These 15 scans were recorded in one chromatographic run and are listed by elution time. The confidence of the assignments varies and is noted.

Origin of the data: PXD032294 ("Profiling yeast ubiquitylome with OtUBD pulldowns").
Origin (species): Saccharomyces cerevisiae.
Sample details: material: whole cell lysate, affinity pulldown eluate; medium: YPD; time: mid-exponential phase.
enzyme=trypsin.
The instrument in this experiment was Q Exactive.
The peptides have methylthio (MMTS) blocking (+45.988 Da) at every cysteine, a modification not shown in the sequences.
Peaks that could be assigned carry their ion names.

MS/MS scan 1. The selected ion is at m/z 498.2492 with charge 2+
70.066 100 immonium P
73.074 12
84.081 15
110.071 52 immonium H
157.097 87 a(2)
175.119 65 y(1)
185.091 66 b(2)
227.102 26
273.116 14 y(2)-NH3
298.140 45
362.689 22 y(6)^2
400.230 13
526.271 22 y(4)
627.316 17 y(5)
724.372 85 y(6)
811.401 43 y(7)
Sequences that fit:
1. SPSPTHVDR (confidence 99%)
Error: +0.6 ppm | Backbone bonds with an ion: 5 of 8 | Taxon: Saccharomyces cerevisiae

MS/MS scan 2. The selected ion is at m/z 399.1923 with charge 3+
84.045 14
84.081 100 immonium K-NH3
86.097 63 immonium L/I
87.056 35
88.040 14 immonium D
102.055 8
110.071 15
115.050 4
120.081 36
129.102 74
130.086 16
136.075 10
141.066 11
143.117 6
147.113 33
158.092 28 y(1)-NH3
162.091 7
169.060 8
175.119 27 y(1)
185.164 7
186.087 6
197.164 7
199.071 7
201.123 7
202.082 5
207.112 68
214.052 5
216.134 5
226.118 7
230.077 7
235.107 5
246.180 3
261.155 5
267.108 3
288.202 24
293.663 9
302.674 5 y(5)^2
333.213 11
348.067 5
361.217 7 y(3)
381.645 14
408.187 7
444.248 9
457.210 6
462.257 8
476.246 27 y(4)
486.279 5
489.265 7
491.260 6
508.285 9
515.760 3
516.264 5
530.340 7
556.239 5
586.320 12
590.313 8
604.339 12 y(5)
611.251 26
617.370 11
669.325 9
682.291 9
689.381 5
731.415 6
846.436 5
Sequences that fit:
1. TM(+15.99)DDIKDSVR (confidence 90%)
Error: +0.0 ppm | Backbone bonds with an ion: 4 of 9 | Taxon: Saccharomyces cerevisiae

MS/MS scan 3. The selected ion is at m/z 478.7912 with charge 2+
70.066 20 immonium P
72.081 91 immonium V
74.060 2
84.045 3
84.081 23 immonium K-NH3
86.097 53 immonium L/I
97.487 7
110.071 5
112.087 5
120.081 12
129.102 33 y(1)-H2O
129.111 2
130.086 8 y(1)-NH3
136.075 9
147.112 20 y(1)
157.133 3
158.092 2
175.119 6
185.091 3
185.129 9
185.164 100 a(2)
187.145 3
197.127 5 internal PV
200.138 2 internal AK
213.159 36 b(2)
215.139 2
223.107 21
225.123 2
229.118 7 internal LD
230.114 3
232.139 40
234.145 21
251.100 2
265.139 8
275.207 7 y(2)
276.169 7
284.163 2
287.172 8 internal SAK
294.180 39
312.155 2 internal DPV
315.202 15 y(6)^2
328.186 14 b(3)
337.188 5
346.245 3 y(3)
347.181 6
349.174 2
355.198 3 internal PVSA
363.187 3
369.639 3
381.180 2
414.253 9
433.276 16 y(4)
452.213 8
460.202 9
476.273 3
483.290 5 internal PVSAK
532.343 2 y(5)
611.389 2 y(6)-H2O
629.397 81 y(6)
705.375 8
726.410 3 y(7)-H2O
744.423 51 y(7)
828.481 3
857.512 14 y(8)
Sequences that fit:
1. VLDPVSAKK (confidence 99%)
Error: -2.5 ppm | Backbone bonds with an ion: 8 of 8 | Taxon: Saccharomyces cerevisiae

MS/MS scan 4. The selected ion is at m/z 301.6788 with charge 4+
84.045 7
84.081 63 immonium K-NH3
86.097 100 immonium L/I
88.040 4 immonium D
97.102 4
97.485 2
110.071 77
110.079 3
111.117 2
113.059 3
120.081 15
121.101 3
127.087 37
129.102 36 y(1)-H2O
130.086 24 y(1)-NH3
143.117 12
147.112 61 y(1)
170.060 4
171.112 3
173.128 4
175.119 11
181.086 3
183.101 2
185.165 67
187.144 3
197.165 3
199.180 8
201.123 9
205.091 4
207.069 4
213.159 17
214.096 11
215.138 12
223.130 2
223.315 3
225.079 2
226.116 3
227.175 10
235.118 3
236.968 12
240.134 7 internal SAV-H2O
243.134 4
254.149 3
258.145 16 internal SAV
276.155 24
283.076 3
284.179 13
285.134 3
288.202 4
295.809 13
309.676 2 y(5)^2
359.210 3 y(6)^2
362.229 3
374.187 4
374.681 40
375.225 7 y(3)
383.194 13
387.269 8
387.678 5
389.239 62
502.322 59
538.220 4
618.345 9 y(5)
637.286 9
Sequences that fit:
1. KISSAVDKLDK (confidence 60%)

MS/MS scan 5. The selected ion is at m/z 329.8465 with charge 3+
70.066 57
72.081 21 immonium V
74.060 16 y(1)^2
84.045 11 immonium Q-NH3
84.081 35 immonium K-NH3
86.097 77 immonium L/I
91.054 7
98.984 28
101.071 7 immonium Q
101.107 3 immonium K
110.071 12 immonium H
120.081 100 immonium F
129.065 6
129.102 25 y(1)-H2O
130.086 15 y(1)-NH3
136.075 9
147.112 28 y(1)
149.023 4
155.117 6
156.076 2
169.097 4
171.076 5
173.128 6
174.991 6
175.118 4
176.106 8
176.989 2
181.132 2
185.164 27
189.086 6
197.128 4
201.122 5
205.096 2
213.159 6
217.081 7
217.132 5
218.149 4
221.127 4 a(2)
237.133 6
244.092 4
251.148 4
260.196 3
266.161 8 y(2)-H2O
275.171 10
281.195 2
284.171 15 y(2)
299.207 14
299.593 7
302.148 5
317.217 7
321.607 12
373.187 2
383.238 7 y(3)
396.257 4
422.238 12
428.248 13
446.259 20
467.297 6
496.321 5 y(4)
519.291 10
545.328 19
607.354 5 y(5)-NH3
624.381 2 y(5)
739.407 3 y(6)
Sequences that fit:
1. FTDQIVHK (confidence 99%)
Error: -0.9 ppm | Backbone bonds with an ion: 6 of 7 | Taxon: Saccharomyces cerevisiae

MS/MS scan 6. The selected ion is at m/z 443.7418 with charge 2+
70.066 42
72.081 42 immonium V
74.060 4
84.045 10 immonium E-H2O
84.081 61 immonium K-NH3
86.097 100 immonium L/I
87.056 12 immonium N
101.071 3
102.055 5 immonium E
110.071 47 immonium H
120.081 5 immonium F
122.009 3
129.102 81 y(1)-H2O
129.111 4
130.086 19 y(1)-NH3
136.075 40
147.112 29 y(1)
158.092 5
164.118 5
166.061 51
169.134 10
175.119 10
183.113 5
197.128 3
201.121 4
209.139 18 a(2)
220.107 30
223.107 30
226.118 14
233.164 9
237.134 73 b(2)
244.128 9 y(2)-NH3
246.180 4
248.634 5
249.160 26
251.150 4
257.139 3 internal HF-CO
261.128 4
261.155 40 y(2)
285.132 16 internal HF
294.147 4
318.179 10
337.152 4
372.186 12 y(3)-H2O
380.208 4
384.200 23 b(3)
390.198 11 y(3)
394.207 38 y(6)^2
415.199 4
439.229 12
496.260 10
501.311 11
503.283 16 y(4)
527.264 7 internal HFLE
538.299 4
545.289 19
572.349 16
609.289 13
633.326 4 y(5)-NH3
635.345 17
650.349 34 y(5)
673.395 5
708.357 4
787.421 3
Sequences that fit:
1. VHFLENK (confidence 99%)
Error: -2.0 ppm | Backbone bonds with an ion: 6 of 6 | Taxon: Saccharomyces cerevisiae

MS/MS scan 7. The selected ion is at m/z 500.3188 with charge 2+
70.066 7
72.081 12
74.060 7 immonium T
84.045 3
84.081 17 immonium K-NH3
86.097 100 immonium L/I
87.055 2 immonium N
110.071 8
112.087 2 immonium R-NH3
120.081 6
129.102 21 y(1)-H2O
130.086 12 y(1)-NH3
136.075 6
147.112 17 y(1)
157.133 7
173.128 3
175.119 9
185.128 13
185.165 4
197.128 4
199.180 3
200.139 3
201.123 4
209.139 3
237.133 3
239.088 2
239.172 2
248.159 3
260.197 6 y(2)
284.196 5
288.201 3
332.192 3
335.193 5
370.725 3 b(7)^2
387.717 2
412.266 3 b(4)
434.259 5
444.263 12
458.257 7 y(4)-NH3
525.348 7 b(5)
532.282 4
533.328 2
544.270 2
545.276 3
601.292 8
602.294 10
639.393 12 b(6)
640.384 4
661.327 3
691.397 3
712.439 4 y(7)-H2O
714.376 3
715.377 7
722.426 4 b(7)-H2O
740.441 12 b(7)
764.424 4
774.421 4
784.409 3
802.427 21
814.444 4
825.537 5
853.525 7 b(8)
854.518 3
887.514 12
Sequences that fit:
1. RLAALNTLK (confidence 99%)
Error: -0.6 ppm | Backbone bonds with an ion: 5 of 8 | Taxon: Saccharomyces cerevisiae

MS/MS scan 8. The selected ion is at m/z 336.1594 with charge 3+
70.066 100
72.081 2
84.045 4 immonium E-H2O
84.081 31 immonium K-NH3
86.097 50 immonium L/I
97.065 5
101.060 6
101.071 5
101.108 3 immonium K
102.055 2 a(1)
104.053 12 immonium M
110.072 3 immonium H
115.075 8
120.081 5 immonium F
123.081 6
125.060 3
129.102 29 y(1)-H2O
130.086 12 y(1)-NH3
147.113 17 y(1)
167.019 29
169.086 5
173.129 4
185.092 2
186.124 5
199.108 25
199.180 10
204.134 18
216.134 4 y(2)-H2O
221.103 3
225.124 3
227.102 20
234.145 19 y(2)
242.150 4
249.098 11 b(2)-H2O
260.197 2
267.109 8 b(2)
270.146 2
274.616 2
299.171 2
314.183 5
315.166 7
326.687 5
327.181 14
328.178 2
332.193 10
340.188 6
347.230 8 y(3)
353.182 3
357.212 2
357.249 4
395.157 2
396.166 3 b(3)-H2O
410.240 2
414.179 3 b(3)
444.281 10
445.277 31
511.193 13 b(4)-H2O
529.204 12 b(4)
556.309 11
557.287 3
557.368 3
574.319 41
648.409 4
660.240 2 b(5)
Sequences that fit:
1. EHFDMLSK (confidence 99%)
Error: -2.6 ppm | Backbone bonds with an ion: 6 of 7 | Taxon: Saccharomyces cerevisiae

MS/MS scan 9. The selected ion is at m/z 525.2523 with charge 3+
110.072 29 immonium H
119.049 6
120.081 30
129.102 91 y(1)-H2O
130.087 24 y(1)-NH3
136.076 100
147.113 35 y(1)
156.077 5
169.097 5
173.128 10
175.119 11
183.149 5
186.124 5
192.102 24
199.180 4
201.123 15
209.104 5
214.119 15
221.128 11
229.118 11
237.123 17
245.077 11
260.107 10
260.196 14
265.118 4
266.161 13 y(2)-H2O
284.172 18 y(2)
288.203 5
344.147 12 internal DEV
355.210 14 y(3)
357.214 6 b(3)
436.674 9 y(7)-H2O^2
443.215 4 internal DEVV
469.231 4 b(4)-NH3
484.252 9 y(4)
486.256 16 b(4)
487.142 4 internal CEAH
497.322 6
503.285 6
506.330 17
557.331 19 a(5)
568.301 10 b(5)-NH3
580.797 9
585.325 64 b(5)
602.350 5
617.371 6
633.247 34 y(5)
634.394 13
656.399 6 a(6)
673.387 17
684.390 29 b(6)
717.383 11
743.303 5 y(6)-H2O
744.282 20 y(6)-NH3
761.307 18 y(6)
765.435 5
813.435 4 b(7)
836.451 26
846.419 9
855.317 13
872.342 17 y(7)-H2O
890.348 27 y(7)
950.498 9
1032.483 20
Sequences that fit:
1. KIDEVVEQCEAHK (confidence 99%)
Error: +4.7 ppm | Backbone bonds with an ion: 10 of 12 | Taxon: Saccharomyces cerevisiae
Looks chimeric with: VNYGLENIK/2 at m/z 525.29, with 214.12 is b(2); 260.20 is y(2); 503.29 is y(4); 673.39 is y(6); 836.45 is y(7); 950.50 is y(8)

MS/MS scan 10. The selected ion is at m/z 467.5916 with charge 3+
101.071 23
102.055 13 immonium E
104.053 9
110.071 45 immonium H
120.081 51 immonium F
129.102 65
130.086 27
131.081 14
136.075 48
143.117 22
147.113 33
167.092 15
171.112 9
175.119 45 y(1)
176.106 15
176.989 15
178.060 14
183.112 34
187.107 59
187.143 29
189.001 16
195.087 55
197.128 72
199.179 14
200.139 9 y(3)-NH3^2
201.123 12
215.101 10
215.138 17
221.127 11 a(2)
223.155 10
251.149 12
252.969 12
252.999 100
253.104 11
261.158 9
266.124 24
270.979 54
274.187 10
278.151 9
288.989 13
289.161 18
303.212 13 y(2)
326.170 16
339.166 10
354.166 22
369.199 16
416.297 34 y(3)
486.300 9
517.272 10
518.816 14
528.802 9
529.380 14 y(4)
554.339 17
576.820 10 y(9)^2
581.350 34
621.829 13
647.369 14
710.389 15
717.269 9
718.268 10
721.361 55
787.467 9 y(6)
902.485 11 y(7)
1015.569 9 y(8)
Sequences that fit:
1. FTHLDEEILKR (confidence 90%)
Error: +5.0 ppm | Backbone bonds with an ion: 8 of 10 | Taxon: Saccharomyces cerevisiae

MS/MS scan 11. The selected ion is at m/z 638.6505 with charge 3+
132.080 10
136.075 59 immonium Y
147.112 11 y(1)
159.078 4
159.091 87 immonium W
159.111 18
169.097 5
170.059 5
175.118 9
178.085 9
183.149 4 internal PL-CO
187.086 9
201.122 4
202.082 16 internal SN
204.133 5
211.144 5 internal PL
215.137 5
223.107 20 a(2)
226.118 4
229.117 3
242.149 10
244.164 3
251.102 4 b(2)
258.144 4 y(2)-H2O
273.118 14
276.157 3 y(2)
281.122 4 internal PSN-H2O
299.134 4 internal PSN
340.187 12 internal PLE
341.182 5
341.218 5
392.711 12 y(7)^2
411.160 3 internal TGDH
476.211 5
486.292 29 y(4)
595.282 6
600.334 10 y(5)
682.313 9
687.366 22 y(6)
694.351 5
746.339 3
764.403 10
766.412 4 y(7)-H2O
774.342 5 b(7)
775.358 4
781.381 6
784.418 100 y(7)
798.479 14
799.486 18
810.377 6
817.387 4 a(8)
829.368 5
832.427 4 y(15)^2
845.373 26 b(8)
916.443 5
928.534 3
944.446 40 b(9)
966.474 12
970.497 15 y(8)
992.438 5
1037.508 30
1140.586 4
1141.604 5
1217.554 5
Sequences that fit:
1. YSTGDHLAVWPSNPLEK (confidence 99%)
Error: -1.2 ppm | Backbone bonds with an ion: 10 of 16 | Taxon: Saccharomyces cerevisiae

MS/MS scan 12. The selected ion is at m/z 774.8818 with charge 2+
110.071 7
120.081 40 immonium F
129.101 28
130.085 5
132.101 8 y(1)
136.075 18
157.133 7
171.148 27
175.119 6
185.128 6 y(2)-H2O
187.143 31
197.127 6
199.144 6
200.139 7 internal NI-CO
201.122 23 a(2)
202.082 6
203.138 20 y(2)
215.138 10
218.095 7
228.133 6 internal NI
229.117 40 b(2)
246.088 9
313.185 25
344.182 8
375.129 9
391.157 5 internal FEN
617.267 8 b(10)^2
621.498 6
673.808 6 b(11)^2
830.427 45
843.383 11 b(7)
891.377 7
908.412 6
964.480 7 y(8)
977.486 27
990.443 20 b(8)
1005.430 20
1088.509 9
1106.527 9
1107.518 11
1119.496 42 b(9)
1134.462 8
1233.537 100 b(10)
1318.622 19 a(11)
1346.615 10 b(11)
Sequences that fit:
1. VEEAREEFENIAL (confidence 99%)
Error: +1.5 ppm | Backbone bonds with an ion: 8 of 12 | Taxon: Saccharomyces cerevisiae

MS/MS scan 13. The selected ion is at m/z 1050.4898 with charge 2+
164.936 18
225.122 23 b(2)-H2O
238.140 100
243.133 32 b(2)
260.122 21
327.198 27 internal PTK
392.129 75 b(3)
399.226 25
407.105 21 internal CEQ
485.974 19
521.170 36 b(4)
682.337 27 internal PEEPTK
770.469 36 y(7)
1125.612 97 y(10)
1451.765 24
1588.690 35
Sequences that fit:
1. (+42.01)-SICEQYYPEEPTKPTVK (confidence 90%)
Error: +2.8 ppm | Backbone bonds with an ion: 5 of 16 | Taxon: Saccharomyces cerevisiae

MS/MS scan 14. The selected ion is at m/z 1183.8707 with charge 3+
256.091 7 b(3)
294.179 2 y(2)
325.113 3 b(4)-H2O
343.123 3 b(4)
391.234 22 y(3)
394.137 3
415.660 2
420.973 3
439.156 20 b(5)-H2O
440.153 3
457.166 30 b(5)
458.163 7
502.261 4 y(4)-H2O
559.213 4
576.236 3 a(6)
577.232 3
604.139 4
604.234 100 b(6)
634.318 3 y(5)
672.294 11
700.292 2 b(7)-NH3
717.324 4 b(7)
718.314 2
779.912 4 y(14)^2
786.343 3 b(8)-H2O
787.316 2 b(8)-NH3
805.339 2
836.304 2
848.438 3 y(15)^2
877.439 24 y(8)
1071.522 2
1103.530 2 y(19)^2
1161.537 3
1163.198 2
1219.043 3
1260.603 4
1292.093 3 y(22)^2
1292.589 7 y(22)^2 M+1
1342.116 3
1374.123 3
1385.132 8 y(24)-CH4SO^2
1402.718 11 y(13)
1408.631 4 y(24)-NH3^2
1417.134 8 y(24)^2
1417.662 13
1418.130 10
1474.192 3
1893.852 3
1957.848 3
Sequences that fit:
1. (-17.03)-QGSSNFISYFDDM(+15.99)SFEHRPSILDGSVNEPFK (confidence 90%)
Error: +2.0 ppm | Backbone bonds with an ion: 14 of 30 | Taxon: Saccharomyces cerevisiae

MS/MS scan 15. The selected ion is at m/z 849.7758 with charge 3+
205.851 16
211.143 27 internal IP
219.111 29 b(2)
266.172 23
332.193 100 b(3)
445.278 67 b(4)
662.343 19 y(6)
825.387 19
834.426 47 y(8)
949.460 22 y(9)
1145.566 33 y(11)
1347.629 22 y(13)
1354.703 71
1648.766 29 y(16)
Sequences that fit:
1. AFILIPLMPGFDSPVDTAEASSLR (confidence 90%)
Error: -1.4 ppm | Backbone bonds with an ion: 9 of 23 | Taxon: Saccharomyces cerevisiae